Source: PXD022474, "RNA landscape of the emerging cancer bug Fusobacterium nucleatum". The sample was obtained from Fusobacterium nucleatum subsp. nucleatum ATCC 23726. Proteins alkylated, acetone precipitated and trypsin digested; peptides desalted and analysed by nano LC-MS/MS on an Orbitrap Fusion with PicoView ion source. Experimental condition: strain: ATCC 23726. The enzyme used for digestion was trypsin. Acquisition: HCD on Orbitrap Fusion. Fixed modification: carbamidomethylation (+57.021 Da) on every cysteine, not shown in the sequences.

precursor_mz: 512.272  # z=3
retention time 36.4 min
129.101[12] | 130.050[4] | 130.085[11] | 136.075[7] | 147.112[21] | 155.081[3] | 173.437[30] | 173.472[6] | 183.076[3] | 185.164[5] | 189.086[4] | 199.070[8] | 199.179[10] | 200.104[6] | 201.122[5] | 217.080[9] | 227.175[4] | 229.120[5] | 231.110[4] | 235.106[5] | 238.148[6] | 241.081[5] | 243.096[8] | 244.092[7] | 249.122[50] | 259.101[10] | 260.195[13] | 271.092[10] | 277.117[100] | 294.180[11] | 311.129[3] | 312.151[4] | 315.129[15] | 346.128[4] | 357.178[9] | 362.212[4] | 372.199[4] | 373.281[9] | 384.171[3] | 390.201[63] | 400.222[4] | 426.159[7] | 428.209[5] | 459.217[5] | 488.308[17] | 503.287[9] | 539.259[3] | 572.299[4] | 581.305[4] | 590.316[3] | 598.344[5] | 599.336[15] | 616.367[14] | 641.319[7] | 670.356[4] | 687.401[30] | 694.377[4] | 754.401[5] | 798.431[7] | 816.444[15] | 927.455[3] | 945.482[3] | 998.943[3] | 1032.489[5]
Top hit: (+42.01)-AYLISEEAQDLLK
Match probability: 0.99
Other contenders: none
Modifications: acetylation on the N-terminus
Formula: C69H111N15O24
Calculated mass: 1533.7926 Da
Protein: Acyl-CoA dehydrogenase, C-terminal domain protein (acdA, D5REL3)
Observed mass: 1533.794 Da
Order not fixed by the main ion series: A1-Y2
Peak annotations: 129.10 = y1-H2O; 130.09 = y1-NH3; 136.08 = Imm-Y; 147.11 = y1; 189.09 = internal-SE-CO; 199.07 = internal-SE-H2O; 199.18 = internal-LI-CO; 200.10 = internal-AQ; 201.12 = internal-IS; 217.08 = internal-SE; 227.18 = internal-LI; 244.09 = internal-QD; 249.12 = a2; 260.20 = y2; 277.12 = b2; 315.13 = internal-AQD; 357.18 = internal-QDL; 362.21 = a3; 373.28 = y3; 390.20 = b3; 428.21 = internal-AQDL; 488.31 = y4; 503.29 = b4; 572.30 = b5-H2O; 590.32 = b5; 599.34 = y5-NH3; 616.37 = y5; 687.40 = y6; 798.43 = y7-H2O; 816.44 = y7; 945.48 = y8